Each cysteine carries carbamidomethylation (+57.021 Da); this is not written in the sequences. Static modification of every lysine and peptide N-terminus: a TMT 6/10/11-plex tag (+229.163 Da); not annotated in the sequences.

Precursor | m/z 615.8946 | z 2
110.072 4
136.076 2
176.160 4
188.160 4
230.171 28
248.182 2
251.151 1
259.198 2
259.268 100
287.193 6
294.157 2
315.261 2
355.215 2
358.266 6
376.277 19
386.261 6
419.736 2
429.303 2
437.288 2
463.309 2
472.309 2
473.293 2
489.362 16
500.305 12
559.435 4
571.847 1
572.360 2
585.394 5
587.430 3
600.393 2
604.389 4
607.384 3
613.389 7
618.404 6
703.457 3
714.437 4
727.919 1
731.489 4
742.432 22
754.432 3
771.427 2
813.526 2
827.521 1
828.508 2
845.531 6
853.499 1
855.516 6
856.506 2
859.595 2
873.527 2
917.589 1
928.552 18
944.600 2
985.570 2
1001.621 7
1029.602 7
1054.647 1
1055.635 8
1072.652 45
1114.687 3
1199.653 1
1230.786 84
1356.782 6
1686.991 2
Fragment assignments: [(376.277, "y1 +K"), (489.362, "y2 +I"), (618.404, "y3 +E"), (731.489, "y4 +L"), (845.531, "y5 +N"), (944.600, "y6 +V"), (287.193, "b1 +G"), (386.261, "b2 +V"), (500.305, "b3 +N"), (613.389, "b4 +L"), (742.432, "b5 +E"), (855.516, "b6 +I"), (600.393, "y3-H2O"), (827.521, "y5-H2O"), (828.508, "y5-NH3"), (259.198, "a1"), (358.266, "a2"), (472.309, "a3"), (585.394, "a4"), (714.437, "a5"), (607.384, "parent-NH3++"), (1230.786, "parent"), (230.171, "tag ion")]
Proposed sequence: GVNLEIK, probability 99%
Chemical formula: C50[13C]8H101N11[15N]2O15
Theoretical neutral mass: 1229.7749 Da
Mass error: -0.2 ppm
Intensity explained: 48%
Bonds covered: 6 of 6
From protein: Vegetative protein 296 (sufC, P80866)
Residues: 23-29
Species: Bacillus subtilis
Precursor neutral mass: 1229.775 Da

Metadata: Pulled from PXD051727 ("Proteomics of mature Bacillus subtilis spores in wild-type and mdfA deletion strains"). The sample derives from Bacillus subtilis PY79. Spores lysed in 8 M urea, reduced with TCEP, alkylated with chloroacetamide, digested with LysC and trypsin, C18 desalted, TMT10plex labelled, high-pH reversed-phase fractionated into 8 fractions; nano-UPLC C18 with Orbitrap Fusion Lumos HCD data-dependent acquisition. Sample details: strain: PY79; material: mature spores; extract: high pH reversed-phase peptide fraction; fraction: 4. The digestion used trypsin.